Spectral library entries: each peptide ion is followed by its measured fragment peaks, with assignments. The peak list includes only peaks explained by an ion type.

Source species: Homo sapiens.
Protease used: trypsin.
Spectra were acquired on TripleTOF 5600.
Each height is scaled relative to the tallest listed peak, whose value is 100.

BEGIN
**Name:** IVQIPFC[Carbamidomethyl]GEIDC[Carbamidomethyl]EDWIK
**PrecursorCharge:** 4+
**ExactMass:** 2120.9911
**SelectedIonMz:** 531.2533
(965.404,57) = y7
(690.359,23) = y5
(561.293,34) = y4
(551.364,35) = b5
(454.308,42) = b4
(446.270,18) = y3
(341.220,100) = b3
(213.159,26) = b2
END
Match probability: 99%

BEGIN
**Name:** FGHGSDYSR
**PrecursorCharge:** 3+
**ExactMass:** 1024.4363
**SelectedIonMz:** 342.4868
(684.296,33) = y6
(666.293,14) = y6-H2O
(627.274,12) = y5
(601.225,15) = b6
(583.228,26) = b6-H2O
(540.241,23) = y4
(486.211,9) = b5
(439.695,78) = y8++
(430.687,17) = y8-H2O++
(425.208,53) = y3
(397.147,12) = internal HGSD
(336.485,32) = precursor-H2O+++
(324.149,11) = b3-H2O
(301.117,11) = b6++
(262.152,100) = y2
(252.111,15) = internal GHG
(251.101,10) = internal YS
(245.123,12) = y2-NH3
(195.088,29) = internal GH
(175.122,11) = y1
(136.078,46) = Y immonium
(120.081,60) = F immonium
(110.069,12) = H immonium
END
Match probability: 99%

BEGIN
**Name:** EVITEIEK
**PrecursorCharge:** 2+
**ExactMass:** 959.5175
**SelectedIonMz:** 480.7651
(732.427,83) = y6
(619.341,81) = y5
(518.284,19) = y4
(389.246,22) = y3
(276.160,38) = y2
(258.145,23) = y2-H2O
(201.124,100) = a2
(147.114,26) = y1
(86.096,59) = L/I immonium
END
Match probability: 95%

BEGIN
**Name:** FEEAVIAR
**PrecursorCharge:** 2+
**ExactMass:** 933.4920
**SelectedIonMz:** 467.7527
(787.417,30) = y7
(658.392,100) = y6
(641.375,20) = y6-NH3
(529.354,72) = y5
(458.316,31) = y4
(277.122,89) = b2
(249.127,72) = a2
(246.152,36) = y2
(175.116,31) = y1
(120.083,69) = F immonium
(86.100,58) = L/I immonium
END
Match probability: 99%